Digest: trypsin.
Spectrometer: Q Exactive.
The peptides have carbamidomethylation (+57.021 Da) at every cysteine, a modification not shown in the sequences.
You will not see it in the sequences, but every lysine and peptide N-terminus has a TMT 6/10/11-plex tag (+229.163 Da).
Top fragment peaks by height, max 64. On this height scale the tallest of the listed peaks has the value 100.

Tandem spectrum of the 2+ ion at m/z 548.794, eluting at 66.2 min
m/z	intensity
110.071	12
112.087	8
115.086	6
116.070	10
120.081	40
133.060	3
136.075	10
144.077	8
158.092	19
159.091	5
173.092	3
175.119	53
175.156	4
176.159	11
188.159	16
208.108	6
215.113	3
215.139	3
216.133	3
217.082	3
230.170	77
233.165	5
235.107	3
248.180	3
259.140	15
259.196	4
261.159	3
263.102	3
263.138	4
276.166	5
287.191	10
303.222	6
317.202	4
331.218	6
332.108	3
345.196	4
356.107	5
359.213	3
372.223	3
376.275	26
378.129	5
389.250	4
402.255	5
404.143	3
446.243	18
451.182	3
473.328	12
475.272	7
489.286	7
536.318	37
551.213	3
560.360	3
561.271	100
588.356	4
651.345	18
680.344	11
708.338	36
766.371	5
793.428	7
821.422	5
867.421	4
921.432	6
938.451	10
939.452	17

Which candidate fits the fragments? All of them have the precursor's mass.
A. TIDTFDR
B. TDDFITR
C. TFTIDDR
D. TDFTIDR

TDDFITR, listed as B. Matched b and y ions: 3 for A, 11 for B, 3 for C and 5 for D.

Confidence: confident
Fragment ions:
m/z 175.119: y1
m/z 276.166: y2
m/z 389.250: y3
m/z 536.318: y4
m/z 651.345: y5
m/z 766.371: y6
m/z 331.218: b1
m/z 446.243: b2
m/z 561.271: b3
m/z 708.338: b4
m/z 821.422: b5
m/z 158.092: y1-NH3
m/z 259.140: y2-NH3
m/z 372.223: y3-NH3
m/z 303.222: a1
m/z 680.344: a4
m/z 793.428: a5
m/z 215.139: int. IT
m/z 233.165: int. FI-CO
m/z 235.107: int. DF-CO
m/z 261.159: int. FI
m/z 263.102: int. DF
m/z 378.129: int. DDF
m/z 112.087: imm R-NH3
m/z 120.081: imm F
m/z 230.170: tag ion